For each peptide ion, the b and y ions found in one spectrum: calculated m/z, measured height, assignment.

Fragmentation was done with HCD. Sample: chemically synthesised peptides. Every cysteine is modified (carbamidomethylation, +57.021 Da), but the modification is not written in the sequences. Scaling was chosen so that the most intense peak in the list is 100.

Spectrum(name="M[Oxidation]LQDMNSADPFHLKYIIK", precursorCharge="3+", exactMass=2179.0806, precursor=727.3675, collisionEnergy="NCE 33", mz=np.array([579.855,147.113,260.197,1158.703,261.127,896.459,536.344,389.185,664.439,914.582,457.795,504.212,531.329,716.403,773.425,777.523,187.144,838.945,373.281,960.488,1273.730,1344.767]), intensity=np.array([100,92,67,67,50,38,33,29,29,29,25,25,25,25,25,25,17,17,12,12,12,8]), assignment=["y9++","y1","y2","y9","b2","y15++","y4","b3","y5","y7","y7++","b4","y8++","y12++","y13++","y6","y3++","y14++","y3","y16++","y10","y11"])

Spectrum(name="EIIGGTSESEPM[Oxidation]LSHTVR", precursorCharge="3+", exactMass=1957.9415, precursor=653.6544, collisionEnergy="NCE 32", mz=np.array([956.498,243.134,478.753,802.373,599.326,694.827,1172.573,512.294,858.915,586.790,712.410,175.119,375.235,773.862,1085.541,651.311,745.351,274.187,1301.615,1388.647,356.218,430.226,543.274]), intensity=np.array([100,79,75,48,39,23,23,22,22,18,18,17,17,13,12,8,8,7,6,4,3,3,1]), assignment=["y8","b2","y8++","y15++","y5","y12++","y10","y4","y16++","y10++","y6","y1","y3","y14++","y9","y11++","y13++","y2","y11","y12","b3","y7++","y9++"])

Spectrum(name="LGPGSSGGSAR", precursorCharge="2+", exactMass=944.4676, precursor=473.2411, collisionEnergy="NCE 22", mz=np.array([388.188,416.699,534.263,678.317,447.231,621.295,832.391,775.369,171.113,325.187,412.219]), intensity=np.array([100,24,6,5,4,4,4,3,2,2,2]), assignment=["y9++","y10++","y6","y8","y5","y7","y10","y9","b2","b4","b5"])

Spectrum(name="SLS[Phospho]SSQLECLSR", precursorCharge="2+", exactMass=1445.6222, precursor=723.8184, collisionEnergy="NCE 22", mz=np.array([664.308,535.266,777.392,992.483,1246.513,262.151,905.451,201.123,623.760,1079.515,368.122,375.235,175.119,783.328,670.244,912.371,680.302,542.186,1072.402,1185.486,1272.518,455.154]), intensity=np.array([100,81,76,46,44,41,41,34,31,28,22,21,17,17,13,13,7,6,5,5,4,3]), assignment=["y5","y4","y6","y8","y10","y2","y7","b2","y10++","y9","b3","y3","y1","b7","b6","b8","y11++","b5","b9","b10","b11","b4"])

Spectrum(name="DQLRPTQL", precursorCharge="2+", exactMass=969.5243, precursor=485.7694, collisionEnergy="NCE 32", mz=np.array([513.278,711.378,839.437,132.102,260.160,458.261,356.193,257.143,305.669,361.208,610.331]), intensity=np.array([100,23,17,12,7,7,4,2,2,1,1]), assignment=["b4","b6","b7","y1","y2","y4","b6++","b4++","b5++","y3","b5"])

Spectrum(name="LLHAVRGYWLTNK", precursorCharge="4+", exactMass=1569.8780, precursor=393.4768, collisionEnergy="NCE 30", mz=np.array([362.203,147.113,261.156,448.911,455.767,910.526,604.333,475.287,364.234,548.806,227.175,486.605,374.235,605.348,435.271,568.814,672.862,366.207,412.719,238.147,1096.605,181.605]), intensity=np.array([100,49,46,34,33,31,25,23,17,15,10,10,9,7,6,5,5,4,4,3,3,2]), assignment=["y3","y1","y2","y11+++","b8++","b8","y10++","y4","b3","b9++","b2","y12+++","b7++","b10++","b4","y9++","y11++","b9+++","y6++","y4++","b9","y3++"])

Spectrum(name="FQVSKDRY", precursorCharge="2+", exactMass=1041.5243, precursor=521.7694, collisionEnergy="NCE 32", mz=np.array([767.405,668.336,276.134,338.182,448.235,581.304,384.206,453.209,895.463,375.203,334.672,182.081,431.233,291.156]), intensity=np.array([100,70,60,12,11,10,7,7,7,5,3,2,2,1]), assignment=["y6","y5","b2","y2","y7++","y4","y6++","y3","y7","b3","y5++","y1","b7++","y4++"])

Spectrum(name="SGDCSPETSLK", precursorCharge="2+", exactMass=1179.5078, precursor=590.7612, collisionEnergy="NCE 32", mz=np.array([674.372,761.404,260.088,921.435,145.061,448.277,347.229,1036.462,147.113,461.221,420.118,260.197,507.150,577.319,337.690,1093.483,518.734]), intensity=np.array([100,65,32,28,23,15,11,10,9,9,6,5,5,5,4,3,2]), assignment=["y6","y7","b3","y8","b2","y4","y3","y9","y1","y8++","b4","y2","b5","y5","y6++","y10","y9++"])

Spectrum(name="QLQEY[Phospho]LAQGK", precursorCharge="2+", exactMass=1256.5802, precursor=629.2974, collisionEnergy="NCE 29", mz=np.array([888.386,204.134,759.344,403.230,242.150,332.193,516.314,508.726,1016.445,147.113,370.208,565.268,1111.482,1129.529,926.402]), intensity=np.array([100,83,67,57,43,42,41,33,23,22,11,8,3,3,2]), assignment=["y7","y2","y6","y4","b2","y3","y5","y8++","y8","y1","b3","y9++","b9","y9","b7"])